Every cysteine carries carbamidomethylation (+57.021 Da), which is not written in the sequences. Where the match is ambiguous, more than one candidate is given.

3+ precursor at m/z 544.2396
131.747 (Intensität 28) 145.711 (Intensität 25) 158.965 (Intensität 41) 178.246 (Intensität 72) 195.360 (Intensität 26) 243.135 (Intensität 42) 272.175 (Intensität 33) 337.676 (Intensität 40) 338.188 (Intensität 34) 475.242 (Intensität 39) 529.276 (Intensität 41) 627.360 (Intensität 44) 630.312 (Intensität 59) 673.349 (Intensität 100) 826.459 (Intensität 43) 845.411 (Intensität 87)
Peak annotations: 338.188: y2; 475.242: y3; 673.349: y5
Proposed peptide: SM[Oxidation]HDTANANPTHYR, probability 60%
Measured neutral mass: 1629.697 Da

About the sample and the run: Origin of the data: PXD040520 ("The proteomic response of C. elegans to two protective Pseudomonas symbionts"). In terms of species, the sample is from Caenorhabditis elegans. Conditions of this sample: material: whole body; genotype: wild type; treatment: Pseudomonas lurida MYb11; time: 12 h post L4 (young adult); medium: peptone-free medium plates. Protein digestion was performed with trypsin. Acquisition: HCD on Orbitrap Fusion Lumos.